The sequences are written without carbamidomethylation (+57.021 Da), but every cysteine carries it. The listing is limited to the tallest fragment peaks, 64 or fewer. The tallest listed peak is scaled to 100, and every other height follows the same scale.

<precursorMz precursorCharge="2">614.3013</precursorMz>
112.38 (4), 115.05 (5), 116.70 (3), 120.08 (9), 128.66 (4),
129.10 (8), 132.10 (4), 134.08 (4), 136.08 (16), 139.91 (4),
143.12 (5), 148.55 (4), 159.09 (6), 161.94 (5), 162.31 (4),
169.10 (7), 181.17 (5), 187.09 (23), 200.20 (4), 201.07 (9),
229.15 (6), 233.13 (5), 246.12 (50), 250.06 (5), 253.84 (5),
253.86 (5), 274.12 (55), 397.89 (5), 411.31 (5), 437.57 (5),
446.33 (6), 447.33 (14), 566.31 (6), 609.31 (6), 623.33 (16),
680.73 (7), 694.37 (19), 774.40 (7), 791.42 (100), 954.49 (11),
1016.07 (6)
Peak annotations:
566.31	y4
623.33	y5 +G
694.37	y6 +A
791.42	y7 +P
954.49	y8 +Y
274.12	b2 +SW
774.40	y7-NH3
246.12	a2
169.10	int PA
120.08	immonium F
136.08	immonium Y
159.09	immonium W
Interpretation: SWYPAGPRFF
Match confidence: 99%
Alternative assignments: none close
Modified residues: none
Calculated mass: 1226.5873 Da
Precursor mass error: +0.6 ppm
Intensity explained: 64%
Bond coverage: 5 of 9
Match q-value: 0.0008
Measured neutral mass: 1226.588 Da
Peptide ends: one end was not made by the enzyme
Order not shown by the fragments: S1-W2, P7-F10

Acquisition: The sample under study is from Caenorhabditis elegans. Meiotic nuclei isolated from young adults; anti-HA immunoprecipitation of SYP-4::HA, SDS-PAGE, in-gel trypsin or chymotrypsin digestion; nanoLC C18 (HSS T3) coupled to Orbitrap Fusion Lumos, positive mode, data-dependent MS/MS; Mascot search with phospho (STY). The sample: strain: syp-4::ha(ie29); gfp::cosa-1(meIs8); genotype: HA-tagged SYP-4, GFP-tagged COSA-1; material: meiotic nuclei from germline; time: young adult (48 hours after L1); medium: peptone-enriched nematode growth medium with E. coli OP50; treatment: bait: anti-HA antibody (SYP-4::HA); extract: anti-HA immunoprecipitation, in-gel digestion. Proteins were digested with chymotrypsin.